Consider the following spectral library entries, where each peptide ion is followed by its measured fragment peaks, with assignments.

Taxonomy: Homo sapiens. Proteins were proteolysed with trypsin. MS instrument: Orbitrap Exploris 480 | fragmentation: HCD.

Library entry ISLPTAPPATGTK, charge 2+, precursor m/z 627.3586
133.04 7
136.08 25
171.11 16 internal PT-CO
173.13 11 a2
181.10 11 internal PT-H2O
183.11 11 b2-H2O
195.21 7
199.11 10 internal PT
201.12 11 b2
235.11 10
252.13 17 internal PTA-H2O
262.09 11
270.15 11 internal PTA
292.13 18
296.20 14 b3-H2O
336.19 8 y7^2
389.11 8
470.76 58 y10^2
574.32 17 y6
671.37 100 y7
671.51 9
742.41 37 y8
843.46 28 y9
853.44 7
940.51 53 y10
Match probability: 99%